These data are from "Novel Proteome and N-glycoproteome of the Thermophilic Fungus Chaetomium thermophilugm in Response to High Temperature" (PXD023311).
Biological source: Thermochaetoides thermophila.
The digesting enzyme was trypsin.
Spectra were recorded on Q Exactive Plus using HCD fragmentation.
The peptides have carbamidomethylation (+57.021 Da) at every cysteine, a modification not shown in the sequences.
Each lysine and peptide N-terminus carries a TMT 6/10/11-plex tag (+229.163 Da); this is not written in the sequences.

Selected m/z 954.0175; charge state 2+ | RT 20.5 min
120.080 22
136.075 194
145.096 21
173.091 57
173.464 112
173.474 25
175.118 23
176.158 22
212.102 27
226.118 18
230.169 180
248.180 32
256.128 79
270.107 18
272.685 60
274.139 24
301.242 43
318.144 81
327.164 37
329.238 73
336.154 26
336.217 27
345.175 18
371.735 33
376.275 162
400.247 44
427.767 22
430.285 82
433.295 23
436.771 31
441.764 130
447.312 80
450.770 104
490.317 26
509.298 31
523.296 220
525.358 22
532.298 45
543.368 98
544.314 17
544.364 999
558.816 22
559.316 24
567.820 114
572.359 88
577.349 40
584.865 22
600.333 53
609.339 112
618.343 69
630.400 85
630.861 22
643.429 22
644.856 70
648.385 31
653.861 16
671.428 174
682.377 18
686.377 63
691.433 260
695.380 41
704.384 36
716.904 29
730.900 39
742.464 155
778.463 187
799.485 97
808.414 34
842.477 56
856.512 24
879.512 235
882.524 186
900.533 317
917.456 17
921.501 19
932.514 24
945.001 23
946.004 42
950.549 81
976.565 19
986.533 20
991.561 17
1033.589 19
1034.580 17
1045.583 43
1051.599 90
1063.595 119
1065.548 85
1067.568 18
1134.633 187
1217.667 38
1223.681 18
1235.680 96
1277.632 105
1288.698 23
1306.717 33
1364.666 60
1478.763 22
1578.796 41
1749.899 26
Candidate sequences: {"VTISPDGSLCASGGK": "99%"}
Elemental formula: C75[13C]8H141N19[15N]2O27S; Calculated mass: 1906.0236 Da; Mass error: -1.6 ppm; Intensity explained: 17%; Cleavages seen: 12 of 14; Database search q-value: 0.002; Protein: Putative guanine nucleotide-binding protein (CTHT_0047160, G0S9U0); Neutral mass: 1906.020 Da; Specificity: one end was not made by the enzyme; Order not fixed by the main ion series: P5-D6, G7-S8
Ion assignments: 376.28 y1, 433.30 y2, 490.32 y3, 577.35 y4, 648.39 y5, 808.41 y6, 921.50 y7, 1065.55 y9, 1277.63 y11, 1364.67 y12, 1578.80 y14, 329.24 b1, 430.29 b2, 543.37 b3, 630.40 b4, 842.48 b6, 986.53 b8, 525.36 b3-H2O, 301.24 a1, 230.17 tag ion